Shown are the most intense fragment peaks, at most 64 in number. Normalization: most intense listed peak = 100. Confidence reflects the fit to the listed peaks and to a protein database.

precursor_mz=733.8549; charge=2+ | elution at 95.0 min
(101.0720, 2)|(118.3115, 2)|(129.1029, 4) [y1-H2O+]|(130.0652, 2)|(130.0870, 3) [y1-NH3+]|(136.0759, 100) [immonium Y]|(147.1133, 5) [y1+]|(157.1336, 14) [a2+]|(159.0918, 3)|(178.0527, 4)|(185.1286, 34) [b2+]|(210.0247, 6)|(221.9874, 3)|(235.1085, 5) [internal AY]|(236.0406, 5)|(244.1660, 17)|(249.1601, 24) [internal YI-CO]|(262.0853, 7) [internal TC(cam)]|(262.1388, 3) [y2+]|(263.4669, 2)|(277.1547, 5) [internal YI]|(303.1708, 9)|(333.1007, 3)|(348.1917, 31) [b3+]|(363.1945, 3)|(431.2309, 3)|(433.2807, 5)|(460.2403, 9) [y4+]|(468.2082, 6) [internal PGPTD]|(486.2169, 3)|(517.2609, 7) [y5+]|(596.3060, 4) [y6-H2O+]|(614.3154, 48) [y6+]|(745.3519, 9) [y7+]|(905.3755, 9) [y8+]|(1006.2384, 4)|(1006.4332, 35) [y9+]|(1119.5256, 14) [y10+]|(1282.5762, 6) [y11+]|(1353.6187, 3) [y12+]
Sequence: IAYITC(cam)MPGPTDK
Posterior probability: 0.99
Elemental formula: C64H103N15O20S2; Theoretical neutral mass: 1465.6945 Da; Intensity explained: 83%; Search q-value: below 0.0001; Protein match: Ribosomal protein L22p/L17e (LtaPh_2208300, A0A640KFR6); Measured neutral mass: 1465.695 Da; Stretches of unproven order: P10-T11

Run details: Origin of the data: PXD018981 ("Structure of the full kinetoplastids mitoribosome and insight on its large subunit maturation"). The study covers Leishmania tarentolae and Trypanosoma cruzi cruzi. The digesting enzyme was trypsin. The spectra were recorded on Q Exactive.